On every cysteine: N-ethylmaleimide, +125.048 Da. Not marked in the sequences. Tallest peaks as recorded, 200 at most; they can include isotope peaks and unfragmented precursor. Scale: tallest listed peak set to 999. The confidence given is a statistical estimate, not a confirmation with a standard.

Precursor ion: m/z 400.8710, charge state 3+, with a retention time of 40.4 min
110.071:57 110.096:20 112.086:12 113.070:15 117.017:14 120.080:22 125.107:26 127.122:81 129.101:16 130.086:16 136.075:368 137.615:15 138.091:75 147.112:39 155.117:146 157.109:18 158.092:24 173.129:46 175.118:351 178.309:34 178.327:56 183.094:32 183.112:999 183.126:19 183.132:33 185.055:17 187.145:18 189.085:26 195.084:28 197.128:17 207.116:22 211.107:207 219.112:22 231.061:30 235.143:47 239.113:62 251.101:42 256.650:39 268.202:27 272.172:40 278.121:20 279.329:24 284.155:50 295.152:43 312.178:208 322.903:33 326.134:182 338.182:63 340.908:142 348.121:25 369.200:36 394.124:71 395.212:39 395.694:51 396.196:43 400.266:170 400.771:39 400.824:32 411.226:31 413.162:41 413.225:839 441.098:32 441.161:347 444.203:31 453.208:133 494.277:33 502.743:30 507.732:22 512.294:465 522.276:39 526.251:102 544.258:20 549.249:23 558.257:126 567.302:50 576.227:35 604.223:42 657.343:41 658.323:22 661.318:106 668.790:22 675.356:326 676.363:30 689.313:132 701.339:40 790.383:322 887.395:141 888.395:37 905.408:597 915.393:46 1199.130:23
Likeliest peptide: LT(-h2o)VDDYVTHR - probable, 90%
Modifications: dehydration on T2; Calculated monoisotopic mass: 1199.5935 Da; Explained intensity: 70%; Precursor neutral mass: 1199.591 Da; Residues whose order the peaks leave open: none
Assignments:
- 175.118: y1
- 312.178: y2
- 413.225: y3
- 207.116: y3(2+)
- 512.294: y4
- 256.650: y4(2+)
- 675.356: y5
- 338.182: y5(2+)
- 790.383: y6
- 395.694: y6(2+)
- 905.408: y7
- 453.208: y7(2+)
- 502.743: y8(2+)
- 544.258: y9(2+)
- 197.128: b2
- 411.226: b4
- 526.251: b5
- 689.313: b6
- 157.109: y1-18
- 158.092: y1-17
- 295.152: y2-17
- 395.212: y3-18
- 494.277: y4-18
- 657.343: y5-18
- 887.395: y7-18
- 444.203: y7-18(2+)
- 268.202: a3
- 661.318: a6
- 155.117: T(-h2o)V-28 internal
- 183.112: T(-h2o)V internal
- 231.061: DD internal
- 239.113: TH internal
- 394.124: DDY internal
- 110.071: imm. H
- 112.086: imm. R-17
- 136.075: imm. Y
- 396.196: y6(2+) 13C
- 676.363: y5 13C
- 888.395: y7-18 13C

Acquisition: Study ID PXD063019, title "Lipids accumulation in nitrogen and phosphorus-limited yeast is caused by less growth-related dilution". Species in the dataset: Yarrowia lipolytica and Rhodotorula toruloides. Conditions of this sample: strain: IFO0880; material: cells; method: label-free data-dependent acquisition, Orbitrap Fusion Lumos. The digestion used trypsin. Ion dissociation was performed by HCD.